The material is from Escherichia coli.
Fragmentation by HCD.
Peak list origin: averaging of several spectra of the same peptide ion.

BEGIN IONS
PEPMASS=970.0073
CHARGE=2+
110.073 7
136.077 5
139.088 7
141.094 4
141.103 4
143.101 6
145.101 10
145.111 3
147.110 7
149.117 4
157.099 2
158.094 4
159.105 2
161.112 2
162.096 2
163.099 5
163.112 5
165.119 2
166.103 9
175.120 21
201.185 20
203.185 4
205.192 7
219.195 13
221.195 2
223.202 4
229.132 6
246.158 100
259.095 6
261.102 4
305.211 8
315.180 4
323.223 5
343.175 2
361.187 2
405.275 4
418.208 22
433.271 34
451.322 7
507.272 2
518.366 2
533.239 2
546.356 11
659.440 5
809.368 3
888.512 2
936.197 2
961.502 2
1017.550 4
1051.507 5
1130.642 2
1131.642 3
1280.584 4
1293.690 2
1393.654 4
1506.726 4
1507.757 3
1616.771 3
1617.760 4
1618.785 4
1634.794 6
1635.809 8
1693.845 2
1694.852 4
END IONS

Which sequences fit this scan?
[iTRAQ8plex]-QIINDELYLDGN[Deamidated]AR
Estimated probability: 0.99

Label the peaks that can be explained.
* 136.077 = imm(Y)
* 158.094 = y1-NH3
* 175.120 = y1
* 229.132 = y2-NH3
* 246.158 = y2
* 305.211 = whole tag
* 343.175 = y3-H2O
* 361.187 = y3
* 405.275 = a1
* 418.208 = y4
* 433.271 = b1
* 518.366 = a2
* 533.239 = y5
* 546.356 = b2
* 659.440 = b3
* 809.368 = y7
* 888.512 = b5
* 961.502 = precursor-NH3(2+)
* 1017.550 = b6
* 1051.507 = y9
* 1130.642 = b7
* 1280.584 = y11
* 1293.690 = b8
* 1393.654 = y12
* 1506.726 = y13
* 1693.845 = b12

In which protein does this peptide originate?
Glutamate decarboxylase alpha (gadA, P69908), residues 44 to 57 (other genes whose proteins hold it: 1).

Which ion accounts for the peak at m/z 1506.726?
m/z 1506.726 is y13: the last 13 residues (IINDELYLDGNAR), charge 1+.

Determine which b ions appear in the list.
b1, b2, b3, b5, b6, b7, b8 and b12.

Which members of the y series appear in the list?
y1, y2, y3, y4, y5, y7, y9, y11, y12 and y13.